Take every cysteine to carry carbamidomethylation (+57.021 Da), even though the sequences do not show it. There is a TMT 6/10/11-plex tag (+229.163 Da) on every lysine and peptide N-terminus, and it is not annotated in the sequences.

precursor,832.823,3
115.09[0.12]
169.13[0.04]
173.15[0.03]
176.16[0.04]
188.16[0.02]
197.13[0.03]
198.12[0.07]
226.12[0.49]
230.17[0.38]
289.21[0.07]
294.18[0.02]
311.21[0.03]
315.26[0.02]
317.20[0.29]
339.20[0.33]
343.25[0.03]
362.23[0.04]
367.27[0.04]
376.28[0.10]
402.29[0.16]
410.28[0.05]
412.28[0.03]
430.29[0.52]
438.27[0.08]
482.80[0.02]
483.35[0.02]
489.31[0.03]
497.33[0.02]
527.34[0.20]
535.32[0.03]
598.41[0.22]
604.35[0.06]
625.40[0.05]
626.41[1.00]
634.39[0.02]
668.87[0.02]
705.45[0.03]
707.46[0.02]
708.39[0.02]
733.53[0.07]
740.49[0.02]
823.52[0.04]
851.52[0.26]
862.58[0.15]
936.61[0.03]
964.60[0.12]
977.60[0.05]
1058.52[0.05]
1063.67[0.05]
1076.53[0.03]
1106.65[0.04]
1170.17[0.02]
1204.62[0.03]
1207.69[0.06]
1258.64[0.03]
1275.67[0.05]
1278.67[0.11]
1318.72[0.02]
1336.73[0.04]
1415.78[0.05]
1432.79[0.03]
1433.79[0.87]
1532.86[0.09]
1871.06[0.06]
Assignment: SLPVPQLVPETEDEKK (very strong)
Modifications: only the fixed ones; Calculated monoisotopic mass: 2495.4455 Da; Explained intensity: 88%; Protein match: Cytosolic acyl coenzyme A thioester hydrolase (ACOT7, O00154); Organism: Homo sapiens; Neutral mass: 2495.447 Da
Peaks accounted for:
mz,ion
169.13,internal PV-CO
197.13,internal PV
198.12,internal PQ-CO
226.12,internal PQ
230.17,cleaved tag
289.21,a1
294.18,internal PVP
317.20,b1
339.20,internal PQL
367.27,y2++
376.28,y1
402.29,a2
412.28,b2-H2O
430.29,b2
438.27,internal VPQL
489.31,y4++
527.34,b3
535.32,internal PVPQL
598.41,a4
604.35,y6++
626.41,b4
634.39,internal PVPQLV
668.87,y7++
705.45,b5-H2O
708.39,y8-H2O++
733.53,y2
823.52,a6
851.52,b6
862.58,y3
936.61,a7
964.60,b7
977.60,y4
1063.67,b8
1106.65,y5
1207.69,y6
1318.72,y7-H2O
1336.73,y7
1415.78,y8-H2O
1433.79,y8
1532.86,y9
1871.06,y12

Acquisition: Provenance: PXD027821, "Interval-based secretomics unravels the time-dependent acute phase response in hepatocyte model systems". The sample was sourced from Homo sapiens. Recorded for this sample: material: secretome (cell culture supernatant). Cleaved with trypsin. Instrument | Q Exactive.